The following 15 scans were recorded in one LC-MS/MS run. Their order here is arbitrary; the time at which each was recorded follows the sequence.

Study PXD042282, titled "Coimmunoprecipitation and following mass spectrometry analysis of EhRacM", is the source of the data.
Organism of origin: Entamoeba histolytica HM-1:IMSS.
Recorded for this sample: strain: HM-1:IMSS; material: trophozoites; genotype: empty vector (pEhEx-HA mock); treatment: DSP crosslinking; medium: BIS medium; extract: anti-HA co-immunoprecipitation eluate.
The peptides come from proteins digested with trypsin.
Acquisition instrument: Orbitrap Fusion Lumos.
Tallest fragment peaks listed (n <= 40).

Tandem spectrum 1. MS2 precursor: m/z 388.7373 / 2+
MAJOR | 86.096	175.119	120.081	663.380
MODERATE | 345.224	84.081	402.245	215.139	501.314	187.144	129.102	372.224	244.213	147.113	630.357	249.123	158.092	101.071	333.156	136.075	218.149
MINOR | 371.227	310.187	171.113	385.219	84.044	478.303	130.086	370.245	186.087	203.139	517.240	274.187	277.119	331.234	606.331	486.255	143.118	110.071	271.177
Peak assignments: 84.044 [imm(Q-NH3)], 84.081 [imm(K-NH3)], 86.096 [imm(L/I)], 101.071 [imm(Q)], 120.081 [imm(F)], 129.102 [y1-H2O], 130.086 [y1-NH3], 143.118 [a2], 147.113 [y1], 158.092 [int(GQ-CO)], 171.113 [b2], 186.087 [int(GQ)], 218.149 [y2], 271.177 [a3], 331.234 [y3], 333.156 [int(GQF)], 478.303 [y4], 630.357 [b6], 663.380 [y6]
Possible sequences:
1. LGQFIAK [0.99]
Eluted at 41.6 min

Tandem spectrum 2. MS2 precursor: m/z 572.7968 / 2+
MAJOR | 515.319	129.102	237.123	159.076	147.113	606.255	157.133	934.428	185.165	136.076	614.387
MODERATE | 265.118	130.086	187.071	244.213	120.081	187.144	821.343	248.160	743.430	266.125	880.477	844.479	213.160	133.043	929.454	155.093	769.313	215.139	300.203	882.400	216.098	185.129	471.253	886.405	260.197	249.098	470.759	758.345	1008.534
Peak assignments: 129.102 [y1-H2O], 130.086 [y1-NH3], 147.113 [y1], 159.076 [a2], 187.071 [b2], 248.160 [y2], 470.759 [y9-H2O^2+], 471.253 [y9-NH3^2+], 515.319 [y5], 614.387 [y6], 743.430 [y7], 844.479 [y8]
Possible sequences:
1. DANTEVPGITK [0.99]
Eluted at 41.6 min

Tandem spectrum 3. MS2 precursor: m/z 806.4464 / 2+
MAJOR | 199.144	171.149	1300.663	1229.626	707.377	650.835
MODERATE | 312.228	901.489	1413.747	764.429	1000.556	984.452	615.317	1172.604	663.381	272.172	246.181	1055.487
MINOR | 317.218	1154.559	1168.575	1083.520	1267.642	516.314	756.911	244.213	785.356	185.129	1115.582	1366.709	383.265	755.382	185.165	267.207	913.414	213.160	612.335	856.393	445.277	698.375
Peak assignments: 171.149 [a2], 185.129 [int(IA)], 185.165 [int(VI-CO)], 199.144 [b2], 213.160 [int(VI)], 246.181 [y2], 312.228 [b3], 317.218 [y3], 383.265 [b4], 445.277 [y4], 516.314 [y5], 612.335 [b7], 615.317 [y12^2+], 650.835 [y13^2+], 663.381 [y6], 698.375 [y14-H2O^2+], 707.377 [y14^2+], 756.911 [y15^2+], 764.429 [y7], 901.489 [y8], 1000.556 [y9], 1115.582 [y10], 1172.604 [y11], 1229.626 [y12], 1300.663 [y13], 1366.709 [b14], 1413.747 [y14]
Possible sequences:
1. VVIAGGDVHTFAQAVK [0.99]
Eluted at 55.8 min

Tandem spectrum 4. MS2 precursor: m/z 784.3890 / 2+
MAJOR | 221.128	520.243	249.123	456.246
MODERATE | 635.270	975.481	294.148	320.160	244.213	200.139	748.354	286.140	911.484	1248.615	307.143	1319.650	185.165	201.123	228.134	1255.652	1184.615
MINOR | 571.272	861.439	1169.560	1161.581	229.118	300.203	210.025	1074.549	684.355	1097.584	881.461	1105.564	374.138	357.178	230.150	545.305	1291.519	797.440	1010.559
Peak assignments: 200.139 [int(NL-CO)], 201.123 [int(ID-CO)], 221.128 [a2], 228.134 [int(NL)], 229.118 [int(ID)], 230.150 [y2-CH4SO], 249.123 [b2], 294.148 [y2], 320.160 [b3], 374.138 [int(PEM(ox))], 456.246 [y4-CH4SO], 520.243 [y4], 571.272 [y5-CH4SO], 635.270 [y5], 684.355 [y6-CH4SO], 748.354 [y6], 797.440 [y7-CH4SO], 861.439 [y7], 911.484 [y8-CH4SO], 975.481 [y8], 1074.549 [y9], 1097.584 [y10-CH4SO], 1161.581 [y10], 1184.615 [y11-CH4SO], 1248.615 [y11], 1255.652 [y12-CH4SO], 1319.650 [y12]
Possible sequences:
1. TFASSVNLIDPEM(ox)K [0.99]
Eluted at 63.9 min

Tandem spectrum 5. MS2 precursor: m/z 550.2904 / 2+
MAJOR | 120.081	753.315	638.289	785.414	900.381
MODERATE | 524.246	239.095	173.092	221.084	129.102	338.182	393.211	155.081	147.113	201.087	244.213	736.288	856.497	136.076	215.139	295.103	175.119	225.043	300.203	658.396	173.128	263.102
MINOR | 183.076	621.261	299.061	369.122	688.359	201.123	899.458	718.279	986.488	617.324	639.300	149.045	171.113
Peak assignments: 129.102 [y1-H2O], 147.113 [y1], 173.128 [a2], 201.123 [b2], 393.211 [y7^2+], 617.324 [y5], 688.359 [y6], 785.414 [y7], 899.458 [y8], 986.488 [y9]
Possible sequences:
1. LSNPADNIQK [0.99]
Another precursor seems to contribute: EAFDNGEYR (2+, m/z 550.74): 175.119 [y1], 201.087 [b2], 338.182 [y2], 524.246 [y4], 638.289 [y5], 753.315 [y6], 900.381 [y7]
Eluted at 36.2 min

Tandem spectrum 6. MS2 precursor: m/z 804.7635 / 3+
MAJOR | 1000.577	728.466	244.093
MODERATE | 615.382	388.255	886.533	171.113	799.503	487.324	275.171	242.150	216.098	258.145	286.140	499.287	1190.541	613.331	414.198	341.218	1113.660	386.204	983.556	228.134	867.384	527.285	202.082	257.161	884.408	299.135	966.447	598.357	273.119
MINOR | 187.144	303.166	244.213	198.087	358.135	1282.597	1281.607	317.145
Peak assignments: 171.113 [b2], 198.087 [int(TN-H2O)], 202.082 [int(NS)], 216.098 [int(TN)], 228.134 [int(QV)], 242.150 [int(QL)], 244.093 [int(DQ)], 257.161 [y2-H2O], 258.145 [a3], 273.119 [int(NSA)], 275.171 [y2], 286.140 [b3], 299.135 [int(TNT-H2O)], 317.145 [int(TNT)], 341.218 [int(IQV)], 358.135 [int(DNQ)], 386.204 [a4], 388.255 [y3], 414.198 [b4], 487.324 [y4], 499.287 [a5], 527.285 [b5], 598.357 [y5-NH3], 615.382 [y5], 728.466 [y6], 799.503 [y7], 867.384 [b8-NH3], 884.408 [b8], 886.533 [y8], 966.447 [b9-NH3], 983.556 [y9-NH3], 1000.577 [y9], 1113.660 [y10], 1281.607 [b12-H2O], 1282.597 [b12-NH3]
Possible sequences:
1. GIDQLDNQVTNTINSAIQVIQK [0.99]
Eluted at 88.0 min

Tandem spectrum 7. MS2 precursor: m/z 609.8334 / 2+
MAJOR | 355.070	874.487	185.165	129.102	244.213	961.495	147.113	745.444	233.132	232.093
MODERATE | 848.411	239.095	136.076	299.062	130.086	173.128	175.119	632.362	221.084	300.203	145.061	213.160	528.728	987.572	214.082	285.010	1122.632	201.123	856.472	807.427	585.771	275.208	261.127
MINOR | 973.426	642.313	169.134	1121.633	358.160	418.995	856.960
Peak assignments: 129.102 [y1-H2O], 130.086 [y1-NH3], 145.061 [b2], 147.113 [y1], 214.082 [b3-H2O], 232.093 [b3], 275.208 [y2], 358.160 [int(ELD)], 632.362 [y5], 745.444 [y6], 856.472 [y7-H2O], 874.487 [y7], 987.572 [y8]
Possible sequences:
1. SGSLELDELKK [0.99]
Eluted at 47.4 min

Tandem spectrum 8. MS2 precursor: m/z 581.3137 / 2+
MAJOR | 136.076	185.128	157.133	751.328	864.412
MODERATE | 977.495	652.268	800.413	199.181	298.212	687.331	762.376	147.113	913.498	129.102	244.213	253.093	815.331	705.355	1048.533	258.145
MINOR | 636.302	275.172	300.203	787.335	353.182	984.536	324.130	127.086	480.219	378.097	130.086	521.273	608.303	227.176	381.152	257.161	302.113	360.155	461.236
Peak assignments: 129.102 [y1-H2O], 130.086 [y1-NH3], 147.113 [y1], 157.133 [a2], 185.128 [b2], 199.181 [int(LL-CO)], 227.176 [int(LL)], 257.161 [y2-H2O], 258.145 [y2-NH3], 275.172 [y2], 298.212 [b3], 378.097 [int(DDM(ox))], 521.273 [y4], 636.302 [y5], 687.331 [y6-CH4SO], 751.328 [y6], 800.413 [y7-CH4SO], 864.412 [y7], 913.498 [y8-CH4SO], 977.495 [y8], 984.536 [y9-CH4SO], 1048.533 [y9]
Possible sequences:
1. LALLDDM(ox)VQK [0.99]
Another precursor seems to contribute: DHAGVGDYYGPFDAQK (3+, m/z 580.59): 253.093 [b2], 324.130 [b3], 381.152 [b4], 461.236 [y4], 480.219 [b5], 608.303 [y5], 652.268 [b7], 705.355 [y6], 762.376 [y7], 815.331 [b8]
Eluted at 54.9 min

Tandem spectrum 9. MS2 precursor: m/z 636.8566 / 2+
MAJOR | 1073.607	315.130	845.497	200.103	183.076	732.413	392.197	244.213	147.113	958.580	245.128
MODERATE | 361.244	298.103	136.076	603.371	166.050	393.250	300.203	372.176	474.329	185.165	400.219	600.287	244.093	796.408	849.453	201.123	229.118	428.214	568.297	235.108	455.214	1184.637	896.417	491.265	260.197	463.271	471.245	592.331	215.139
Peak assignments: 147.113 [y1], 183.076 [b2-NH3], 200.103 [b2], 201.123 [int(DI-CO)], 215.139 [int(LT)], 229.118 [int(DI)], 244.093 [int(QD)], 260.197 [y2], 298.103 [b3-NH3], 315.130 [b3], 361.244 [y3], 372.176 [int(IEE)], 400.219 [a4], 428.214 [b4], 471.245 [int(DIIE)], 474.329 [y4], 592.331 [y10-H2O^2+], 603.371 [y5], 732.413 [y6], 845.497 [y7], 958.580 [y8], 1073.607 [y9], 1184.637 [y10-NH3]
Possible sequences:
1. AQDIIEELTIK [0.99]
Eluted at 71.4 min

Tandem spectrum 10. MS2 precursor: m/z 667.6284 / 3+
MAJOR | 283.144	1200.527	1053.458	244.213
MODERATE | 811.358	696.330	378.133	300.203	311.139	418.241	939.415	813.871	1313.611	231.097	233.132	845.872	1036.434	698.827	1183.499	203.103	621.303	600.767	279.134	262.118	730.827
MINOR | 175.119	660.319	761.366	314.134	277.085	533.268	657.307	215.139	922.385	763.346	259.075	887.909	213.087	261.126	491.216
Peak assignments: 203.103 [int(TE-CO)], 213.087 [int(TE-H2O)], 231.097 [int(TE)], 233.132 [int(M(ox)I-CO)], 259.075 [int(EM(ox)-H2O)], 261.126 [int(M(ox)I)], 262.118 [int(FN)], 277.085 [int(EM(ox))], 283.144 [a2], 311.139 [b2], 378.133 [int(TEM(ox))], 418.241 [y3], 491.216 [int(TEM(ox)I)], 533.268 [y4], 600.767 [y9^2+], 657.307 [y10^2+], 696.330 [y5], 698.827 [y11-CH4SO^2+], 730.827 [y11^2+], 811.358 [y6], 813.871 [y13-CH4SO^2+], 845.872 [y13^2+], 922.385 [y7-NH3], 939.415 [y7], 1036.434 [y8-NH3], 1053.458 [y8], 1183.499 [y9-NH3], 1200.527 [y9], 1313.611 [y10]
Possible sequences:
1. YFTEM(ox)IFNQDYDRDK [0.99]
Eluted at 61.5 min

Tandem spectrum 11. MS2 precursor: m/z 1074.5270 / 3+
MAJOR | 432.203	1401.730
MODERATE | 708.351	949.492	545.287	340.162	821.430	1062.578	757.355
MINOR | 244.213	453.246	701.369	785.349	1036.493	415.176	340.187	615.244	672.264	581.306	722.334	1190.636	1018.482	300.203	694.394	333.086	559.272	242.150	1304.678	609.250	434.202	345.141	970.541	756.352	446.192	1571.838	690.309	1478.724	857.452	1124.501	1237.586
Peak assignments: 242.150 [int(QI)], 333.086 [int(C(cam)DG)], 340.162 [int(PNQ)], 340.187 [int(PIE)], 345.141 [int(SQE)], 415.176 [y3-NH3], 432.203 [y3], 453.246 [int(LPNQ)], 545.287 [y4], 559.272 [b5], 581.306 [int(PNQIQ)], 615.244 [int(PIEC(cam)D)], 672.264 [int(PIEC(cam)DG)], 701.369 [y11^2+], 708.351 [y5], 722.334 [b6], 821.430 [y6], 949.492 [y7], 1018.482 [b9-H2O], 1036.493 [b9], 1062.578 [y8], 1190.636 [y9], 1304.678 [y10], 1401.730 [y11], 1571.838 [y13]
Possible sequences:
1. ITSQEYVSQPIEC(cam)DGLPNQIQIYIPC(cam)R [0.99]
Eluted at 77.9 min

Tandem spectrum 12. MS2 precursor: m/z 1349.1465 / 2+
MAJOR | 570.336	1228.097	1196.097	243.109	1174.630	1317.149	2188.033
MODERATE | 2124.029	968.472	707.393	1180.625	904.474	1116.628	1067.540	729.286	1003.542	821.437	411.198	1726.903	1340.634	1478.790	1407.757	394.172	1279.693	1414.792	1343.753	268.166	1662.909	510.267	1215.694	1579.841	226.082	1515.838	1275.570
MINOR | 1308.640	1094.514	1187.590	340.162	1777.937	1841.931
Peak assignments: 226.082 [b2-NH3], 243.109 [b2], 268.166 [int(PAV)], 340.162 [b3], 394.172 [b4-NH3], 411.198 [b4], 510.267 [b5], 570.336 [y5], 707.393 [y6], 821.437 [y7], 904.474 [y8-CH4SO], 968.472 [y8], 1003.542 [y9-CH4SO], 1067.540 [y9], 1094.514 [y19^2+], 1116.628 [y10-CH4SO], 1180.625 [y10], 1196.097 [y22-CH4SO^2+], 1215.694 [y11-CH4SO], 1228.097 [y22^2+], 1279.693 [y11], 1317.149 [precursor-CH4SO^2+], 1340.634 [precursor-NH3^2+], 1343.753 [y12-CH4SO], 1407.757 [y12], 1414.792 [y13-CH4SO], 1478.790 [y13], 1515.838 [y14-CH4SO], 1579.841 [y14], 1662.909 [y15-CH4SO], 1726.903 [y15], 1777.937 [y16-CH4SO], 1841.931 [y16], 2124.029 [y19-CH4SO], 2188.033 [y19]
Possible sequences:
1. NQPAVGC(cam)EDFTAQVIVM(ox)NHPGQIR [0.99]
Eluted at 61.7 min

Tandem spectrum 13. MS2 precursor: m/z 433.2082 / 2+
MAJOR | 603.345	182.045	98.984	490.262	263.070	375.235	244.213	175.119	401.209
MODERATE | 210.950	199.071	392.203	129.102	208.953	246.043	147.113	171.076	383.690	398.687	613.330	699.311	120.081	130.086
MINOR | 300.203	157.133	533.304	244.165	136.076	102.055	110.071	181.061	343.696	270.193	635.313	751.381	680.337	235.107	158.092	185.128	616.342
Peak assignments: 158.092 [y1-NH3], 175.119 [y1], 199.071 [b2-CH4SO], 263.070 [b2], 375.235 [y3], 401.209 [precursor-CH4SO^2+], 490.262 [y4], 603.345 [y5]
Possible sequences:
1. DM(ox)IDTVR [0.99]
Eluted at 28.7 min

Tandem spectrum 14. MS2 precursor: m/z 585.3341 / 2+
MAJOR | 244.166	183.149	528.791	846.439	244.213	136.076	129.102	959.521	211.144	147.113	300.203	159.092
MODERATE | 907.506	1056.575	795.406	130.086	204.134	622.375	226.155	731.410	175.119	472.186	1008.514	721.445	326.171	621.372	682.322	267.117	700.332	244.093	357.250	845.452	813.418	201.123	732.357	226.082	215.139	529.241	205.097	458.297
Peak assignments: 129.102 [y1-H2O], 130.086 [y1-NH3], 147.113 [y1], 183.149 [a2], 211.144 [b2], 215.139 [int(IT)], 226.155 [y2-H2O], 244.166 [y2], 326.171 [int(PID)], 357.250 [y3], 458.297 [y4], 528.791 [y9^2+], 700.332 [int(PIDC(cam)IT)], 731.410 [y6], 795.406 [b7-H2O], 813.418 [b7], 846.439 [y7], 959.521 [y8], 1056.575 [y9]
Possible sequences:
1. LPIDC(cam)ITLPK [0.99]
Eluted at 67.1 min

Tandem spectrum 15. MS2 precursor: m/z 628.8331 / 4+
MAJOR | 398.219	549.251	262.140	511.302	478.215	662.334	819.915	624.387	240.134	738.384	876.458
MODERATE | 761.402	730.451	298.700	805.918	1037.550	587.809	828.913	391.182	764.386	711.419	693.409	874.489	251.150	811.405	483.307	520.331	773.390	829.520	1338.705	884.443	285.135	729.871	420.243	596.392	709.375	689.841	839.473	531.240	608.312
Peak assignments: 251.150 [int(HL)], 262.140 [y2], 285.135 [int(FH)], 391.182 [y3], 398.219 [b3], 420.243 [b7^2+], 478.215 [y4], 483.307 [a4], 511.302 [b4], 531.240 [y5-H2O], 549.251 [y5], 587.809 [y10^2+], 596.392 [a5], 624.387 [b5], 662.334 [y6], 693.409 [b6-H2O], 711.419 [b6], 729.871 [b12-NH3^2+], 738.384 [b12^2+], 761.402 [y7], 764.386 [y13-H2O^2+], 773.390 [y13^2+], 811.405 [b13-NH3^2+], 819.915 [b13^2+], 828.913 [y14-NH3^2+], 839.473 [b7], 874.489 [y8], 876.458 [b14^2+], 1037.550 [y9], 1338.705 [b11]
Possible sequences:
1. LFHLLSQQEIEHYLVLASEKD [0.99]
Eluted at 83.3 min